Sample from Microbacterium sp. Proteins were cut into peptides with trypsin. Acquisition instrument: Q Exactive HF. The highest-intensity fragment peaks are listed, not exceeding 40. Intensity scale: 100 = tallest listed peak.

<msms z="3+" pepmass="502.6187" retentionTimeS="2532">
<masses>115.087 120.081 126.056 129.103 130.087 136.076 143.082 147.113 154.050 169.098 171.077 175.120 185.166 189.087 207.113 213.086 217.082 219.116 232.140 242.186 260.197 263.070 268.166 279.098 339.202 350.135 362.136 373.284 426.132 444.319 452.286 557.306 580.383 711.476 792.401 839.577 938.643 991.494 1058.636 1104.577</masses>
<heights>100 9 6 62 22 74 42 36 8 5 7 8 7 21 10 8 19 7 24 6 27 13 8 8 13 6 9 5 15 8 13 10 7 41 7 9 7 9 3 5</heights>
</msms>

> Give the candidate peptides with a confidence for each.
  AAYDM(+15.99)VKPAVAIIK | 0.99

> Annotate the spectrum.
115.087 is a2, 136.076 is imm Y, 129.103 is y1-H2O, 143.082 is b2, 711.476 is y7, 147.113 is y1, 260.197 is y2, 130.087 is y1-NH3, 426.132 is int. YDM(+15.99), 452.286 is int. PAVAI, 263.070 is int. DM(+15.99), 339.202 is int. PAVA, 839.577 is y8, 362.136 is int. DM(+15.99)V, 444.319 is y4, 279.098 is int. YD, 268.166 is int. PAV, 938.643 is y9, 350.135 is int. AYD, 242.186 is y2-H2O, 169.098 is int. PA, 373.284 is y3

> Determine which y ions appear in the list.
y1, y2, y3, y4, y7, y8 and y9.

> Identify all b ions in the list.
b2.